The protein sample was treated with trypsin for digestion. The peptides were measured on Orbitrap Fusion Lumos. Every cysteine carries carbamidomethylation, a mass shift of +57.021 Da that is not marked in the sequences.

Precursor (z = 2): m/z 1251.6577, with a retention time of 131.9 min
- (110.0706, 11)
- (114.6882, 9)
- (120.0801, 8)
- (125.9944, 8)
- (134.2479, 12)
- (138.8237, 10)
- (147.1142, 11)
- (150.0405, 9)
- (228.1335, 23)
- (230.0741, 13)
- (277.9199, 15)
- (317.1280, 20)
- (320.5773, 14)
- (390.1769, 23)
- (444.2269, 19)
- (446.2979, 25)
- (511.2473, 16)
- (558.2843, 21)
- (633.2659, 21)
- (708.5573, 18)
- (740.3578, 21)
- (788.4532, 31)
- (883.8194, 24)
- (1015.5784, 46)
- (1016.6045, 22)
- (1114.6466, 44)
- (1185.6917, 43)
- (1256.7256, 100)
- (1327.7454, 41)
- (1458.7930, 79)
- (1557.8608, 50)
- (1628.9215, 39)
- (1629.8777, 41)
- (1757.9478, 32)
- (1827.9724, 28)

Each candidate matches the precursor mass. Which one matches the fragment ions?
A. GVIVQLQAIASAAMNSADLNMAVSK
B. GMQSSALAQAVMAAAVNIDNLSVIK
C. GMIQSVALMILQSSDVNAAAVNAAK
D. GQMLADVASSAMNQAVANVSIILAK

Answer B: GMQSSALAQAVMAAAVNIDNLSVIK.

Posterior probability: 99%
Fragment annotation: 147.1142 = y_1, 446.2979 = y_4, 788.4532 = y_7, 1015.5784 = y_9, 1114.6466 = y_10, 1185.6917 = y_11, 1256.7256 = y_12, 1327.7454 = y_13, 1458.7930 = y_14, 1557.8608 = y_15, 1628.9215 = y_16, 1827.9724 = y_18, 317.1280 = b_3, 228.1335 = int(NI)